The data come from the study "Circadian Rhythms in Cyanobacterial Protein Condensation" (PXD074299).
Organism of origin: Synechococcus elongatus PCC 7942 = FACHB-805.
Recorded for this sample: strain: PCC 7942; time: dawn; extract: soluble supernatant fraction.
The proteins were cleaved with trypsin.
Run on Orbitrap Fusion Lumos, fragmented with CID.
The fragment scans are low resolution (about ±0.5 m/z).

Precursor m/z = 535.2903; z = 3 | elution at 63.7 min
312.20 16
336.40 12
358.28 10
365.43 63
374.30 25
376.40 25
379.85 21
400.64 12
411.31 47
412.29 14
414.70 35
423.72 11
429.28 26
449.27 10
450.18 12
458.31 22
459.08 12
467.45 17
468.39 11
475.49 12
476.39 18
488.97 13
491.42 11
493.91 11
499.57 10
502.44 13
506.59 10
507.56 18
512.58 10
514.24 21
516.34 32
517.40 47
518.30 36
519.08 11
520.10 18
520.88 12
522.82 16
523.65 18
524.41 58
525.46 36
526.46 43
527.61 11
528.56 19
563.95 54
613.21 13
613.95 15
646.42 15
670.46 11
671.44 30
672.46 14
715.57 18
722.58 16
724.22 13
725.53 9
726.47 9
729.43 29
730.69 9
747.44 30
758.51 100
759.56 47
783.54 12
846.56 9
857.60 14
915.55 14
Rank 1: (tmt)-QC(cam)QTVSFIVHR [almost certain, 99%]
Mods: a TMT 6/10/11-plex tag on the N-terminus and carbamidomethylation on C2 | Precursor error: -0.8 ppm | Explained intensity: 39% | Backbone bonds with an ion: 9 of 10 | From protein: Ribulose bisphosphate carboxylase small subunit (cbbS, Q31NB2) | Taxon: Synechococcus elongatus | Neutral mass: 1602.849 Da | Stretches of unproven order: C2-Q3
Identified fragments:
y2 +HR 312.20
y3 +V 411.31
y4 +I 524.41
y5 +F 671.44
y5++ 336.40
y6 +S 758.51
y6++ 379.85
y7 +V 857.60
y7++ 429.28
b1 +(tmt)-Q 358.28
b3 +C(cam)Q 646.42
b4 +T 747.44
b5 +V 846.56
b6++ +S 467.45
b10++ 715.57
b4-H2O 729.43
b6-H2O 915.55
y3 isotope 412.29
y5 isotope 672.46
y6 isotope 759.56